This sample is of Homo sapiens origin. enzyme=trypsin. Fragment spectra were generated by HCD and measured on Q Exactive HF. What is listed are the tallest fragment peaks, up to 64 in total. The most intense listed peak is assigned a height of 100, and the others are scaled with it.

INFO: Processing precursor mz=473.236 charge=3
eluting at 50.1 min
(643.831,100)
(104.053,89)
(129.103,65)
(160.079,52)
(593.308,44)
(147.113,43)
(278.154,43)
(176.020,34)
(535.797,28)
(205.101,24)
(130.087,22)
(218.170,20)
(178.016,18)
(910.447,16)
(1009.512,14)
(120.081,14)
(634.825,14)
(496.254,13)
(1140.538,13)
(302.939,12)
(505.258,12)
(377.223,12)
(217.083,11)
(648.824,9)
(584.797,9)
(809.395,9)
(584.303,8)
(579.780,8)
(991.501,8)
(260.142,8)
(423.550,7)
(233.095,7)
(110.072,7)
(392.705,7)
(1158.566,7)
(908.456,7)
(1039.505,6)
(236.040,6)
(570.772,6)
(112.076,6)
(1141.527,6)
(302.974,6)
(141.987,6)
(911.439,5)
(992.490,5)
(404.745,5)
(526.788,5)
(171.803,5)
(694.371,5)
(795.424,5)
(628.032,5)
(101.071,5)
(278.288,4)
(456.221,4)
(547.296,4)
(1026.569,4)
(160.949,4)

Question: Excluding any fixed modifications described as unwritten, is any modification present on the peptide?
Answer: No, none.

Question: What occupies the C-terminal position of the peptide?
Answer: K (lysine).

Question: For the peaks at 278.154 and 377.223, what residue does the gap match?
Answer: Gap 99.069: valine (V), residue mass 99.068.

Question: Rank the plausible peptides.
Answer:
1. MTDFDRFKVMK: confident, 99%

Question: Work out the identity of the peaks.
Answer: imm. M = 104.053; imm. F = 120.081; y(1)-H2O = 129.103; y(1)-NH3 = 130.087; y(1) = 147.113; a(2) = 205.101; int TD = 217.083; b(2) = 233.095; y(2)-H2O = 260.142; y(2) = 278.154; y(3) = 377.223; y(6)++ = 404.745; y(8)-H2O++ = 526.788; y(8)++ = 535.797; int DRFK = 547.296; b(9)++ = 570.772; y(9)-H2O++ = 584.303; y(9)-NH3++ = 584.797; y(9)++ = 593.308; y(10)-H2O++ = 634.825; y(10)++ = 643.831; b(9) = 1140.538

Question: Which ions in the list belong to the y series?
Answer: y1, y2, y3, y6, y8, y9 and y10.

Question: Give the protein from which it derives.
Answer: Large ribosomal subunit protein eL14 (RPL14, P50914), residues 104 to 114.

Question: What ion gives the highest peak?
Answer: m/z: 643.831 | Ion: y(10)++ | Description: the last 10 residues (TDFDRFKVMK), charge 2+

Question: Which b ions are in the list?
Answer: b2 and b9.